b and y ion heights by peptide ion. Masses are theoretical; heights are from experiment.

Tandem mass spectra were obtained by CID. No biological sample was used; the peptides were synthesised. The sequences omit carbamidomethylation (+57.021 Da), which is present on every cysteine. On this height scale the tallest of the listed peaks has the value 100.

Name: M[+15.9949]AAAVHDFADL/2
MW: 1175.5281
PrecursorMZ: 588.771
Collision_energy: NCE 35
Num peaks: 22
219.080 6 b2
247.129 10 y2
290.117 4 b3
318.166 3 y3
356.658 2 b7^2
359.164 1 y6^2
361.154 4 b4
430.192 7 b8^2
460.222 4 b5
465.234 6 y4
515.254 1 y10^2
523.224 100 b10^2
580.261 9 y5
597.281 2 b6
712.308 2 b7
717.320 8 y6
816.389 7 y7
859.377 9 b8
887.426 13 y8
930.414 27 b9
958.463 9 y9
1045.441 12 b10

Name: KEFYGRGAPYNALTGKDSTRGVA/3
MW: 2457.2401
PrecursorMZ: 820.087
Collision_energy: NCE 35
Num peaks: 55
246.145 10 y3
258.145 2 b2
284.642 2 b4^2
402.246 3 y4
405.213 1 b3
417.227 3 y8^2
419.714 2 b7^2
445.738 9 y9^2
455.233 2 b8^2
496.262 14 y10^2
503.294 5 y5
552.804 10 y11^2
568.277 4 b4
585.291 7 b10^2
588.323 17 y12^2
590.326 44 y6
625.298 6 b5
642.312 22 b11^2
645.344 9 y13^2
677.831 54 b12^2
705.353 63 y7
726.876 24 y14^2
734.373 100 b13^2
775.402 67 y15^2
781.399 45 b6
784.896 97 b14^2
810.921 35 y16^2
813.407 2 b15^2
833.448 14 y8
838.421 3 b7
839.431 5 y17^2
877.455 27 b16^2
890.469 81 y9
909.458 22 b8
917.482 3 y18^2
934.968 31 b17^2
945.993 10 y19^2
978.484 4 b18^2
991.517 90 y10
1006.510 2 b9
1027.524 18 y20^2
1029.008 8 b19^2
1101.059 42 y21^2
1104.601 18 y11
1107.059 5 b20^2
1135.569 4 b21^2
1165.580 43 y22^2
1169.574 9 b10
1175.638 7 y12
1283.617 5 b11
1289.681 4 y13
1354.654 8 b12
1452.744 5 y14
1467.738 8 b13
1625.807 2 b15

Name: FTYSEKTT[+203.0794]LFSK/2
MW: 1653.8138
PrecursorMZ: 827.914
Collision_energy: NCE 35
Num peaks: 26
234.145 2 y2
249.123 10 b2
378.682 2 b6^2
381.213 41 y3
412.187 10 b3
429.206 13 b7^2
450.240 3 y6^2
494.297 48 y4
499.219 24 b4
622.324 25 y9^2
628.261 54 b5
637.811 4 b9^2
703.856 100 y10^2
754.380 9 y11^2
754.861 16 b11^2
756.356 52 b6
798.424 3 y5
857.404 21 b7
1027.567 6 y7
1156.610 3 y8
1161.531 5 b8
1243.642 47 y9
1274.615 11 b9
1406.705 20 y10
1421.683 6 b10
1508.716 2 b11

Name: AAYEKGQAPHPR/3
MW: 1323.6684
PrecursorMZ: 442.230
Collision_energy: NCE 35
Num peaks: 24
136.589 4 y2^2
143.081 4 b2
175.119 2 y1
205.119 2 y3^2
253.645 11 y4^2
272.172 11 y2
289.164 2 y5^2
306.145 3 b3
374.685 2 b7^2
381.704 6 y7^2
409.231 5 y3
410.203 4 b8^2
435.187 3 b4
445.751 4 y8^2
506.283 23 y4
510.273 19 y9^2
527.259 4 b10^2
563.282 1 b5
577.320 6 y5
591.804 100 y10^2
627.323 17 y11^2
748.362 3 b7
762.401 5 y7
819.400 3 b8

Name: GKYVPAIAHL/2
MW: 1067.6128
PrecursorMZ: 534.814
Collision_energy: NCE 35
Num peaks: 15
186.124 15 b2
269.161 5 y2
340.198 8 y3
349.187 11 b3
448.255 60 b4
453.282 3 y4
469.266 23 b9^2
506.303 4 y9^2
524.319 3 y5
616.345 2 b6
621.372 100 y6
720.440 24 y7
729.429 8 b7
800.466 6 b8
883.504 48 y8

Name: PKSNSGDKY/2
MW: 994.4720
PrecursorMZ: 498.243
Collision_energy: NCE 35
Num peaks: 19
182.081 11 y1
226.155 47 b2
286.145 3 b6^2
310.176 36 y2
313.187 7 b3
385.669 1 y7^2
407.706 100 b8^2
425.203 5 y3
427.230 8 b4
449.717 26 y8^2
482.225 14 y4
514.262 5 b5
569.257 10 y5
571.283 8 b6
683.299 13 y6
686.310 82 b7
770.332 98 y7
814.405 23 b8
898.427 6 y8

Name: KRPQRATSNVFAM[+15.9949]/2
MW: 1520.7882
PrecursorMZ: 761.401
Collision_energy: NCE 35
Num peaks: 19
285.203 14 b2
384.159 3 y3
483.227 5 y4
506.748 3 y9^2
510.315 2 b4
520.291 13 b9^2
569.826 13 b10^2
570.777 2 y10^2
597.270 3 y5
619.303 2 y11^2
643.360 14 b11^2
666.416 14 b5
678.878 100 b12^2
684.302 3 y6
697.354 30 y12^2
737.453 6 b6
856.387 3 y8
1012.488 2 y9
1237.599 32 y11

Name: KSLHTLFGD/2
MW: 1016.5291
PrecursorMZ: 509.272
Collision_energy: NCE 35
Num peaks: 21
191.066 10 y2
216.134 3 b2
284.166 3 b5^2
329.218 5 b3
338.135 41 y3
340.708 9 b6^2
345.166 3 y6^2
401.708 17 y7^2
414.242 100 b7^2
442.753 77 b8^2
445.224 8 y8^2
451.219 31 y4
466.277 56 b4
552.266 27 y5
567.325 17 b5
680.409 52 b6
689.325 23 y6
802.409 7 y7
827.477 25 b7
884.499 5 b8
889.441 20 y8

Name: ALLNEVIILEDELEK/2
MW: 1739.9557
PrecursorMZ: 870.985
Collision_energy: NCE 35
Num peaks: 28
276.155 3 y2
298.213 1 b3
389.239 6 y3
412.255 3 b4
518.282 8 y4
541.298 13 b5
551.306 1 y9^2
633.309 36 y5
640.366 31 b6
665.361 2 y11^2
722.383 1 y12^2
753.451 44 b7
762.352 87 y6
778.924 13 y13^2
835.467 3 y14^2
875.436 6 y7
979.619 42 b9
988.520 100 y8
1101.604 99 y9
1108.661 22 b10
1200.672 38 y10
1223.688 7 b11
1329.715 9 y11
1352.731 7 b12
1443.758 19 y12
1465.815 10 b13
1556.842 4 y13
1594.857 16 b14

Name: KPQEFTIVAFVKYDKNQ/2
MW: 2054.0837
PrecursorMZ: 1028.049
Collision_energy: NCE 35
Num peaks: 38
354.214 2 b3
389.214 20 y3
483.256 5 b4
504.241 14 y4
507.785 2 b9^2
521.272 5 y8^2
581.319 2 b10^2
630.325 12 b5
667.305 29 y5
694.900 4 b12^2
713.390 6 y12^2
731.372 15 b6
776.432 11 b13^2
795.400 55 y6
833.946 23 b14^2
844.456 38 b7
851.446 4 y14^2
894.468 27 y7
897.993 100 b15^2
915.475 37 y15^2
943.525 44 b8
955.015 75 b16^2
964.002 90 y16^2
1014.562 18 b9
1041.536 21 y8
1112.573 48 y9
1161.630 29 b10
1211.642 36 y10
1260.699 61 b11
1324.726 13 y11
1388.794 18 b12
1425.774 18 y12
1551.857 10 b13
1572.842 13 y13
1666.884 27 b14
1701.885 15 y14
1794.979 4 b15
1829.943 2 y15

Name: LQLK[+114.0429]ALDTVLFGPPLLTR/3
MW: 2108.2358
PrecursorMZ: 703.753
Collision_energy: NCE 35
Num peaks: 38
242.150 5 b2
276.167 1 y2
300.197 3 y5^2
348.724 35 y6^2
355.234 9 b3
377.235 2 y7^2
389.251 3 y3
450.769 11 y8^2
499.287 2 b8^2
502.335 3 y4
507.311 10 y9^2
548.822 24 b9^2
556.845 3 y10^2
597.372 5 b4
599.388 10 y5
605.364 21 b10^2
607.369 3 y11^2
664.882 6 y12^2
668.409 7 b5
678.898 38 b11^2
696.440 65 y6
753.462 100 y7
755.935 4 b13^2
756.943 2 y14^2
781.493 8 b6
861.003 2 b15^2
878.012 2 y15^2
896.520 3 b7
900.530 48 y8
917.545 2 b16^2
934.554 9 y16^2
968.069 2 b17^2
997.568 1 b8
998.583 1 y17^2
1013.614 16 y9
1096.636 10 b9
1209.720 4 b10
1413.810 7 b12

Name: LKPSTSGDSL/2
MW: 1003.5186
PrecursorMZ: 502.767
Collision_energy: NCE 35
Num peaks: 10
219.134 2 y2
242.186 34 b2
437.219 2 b9^2
478.214 2 y5
527.319 2 b5
579.262 1 y6
763.347 100 y8
786.399 6 b8
873.431 3 b9
891.442 1 y9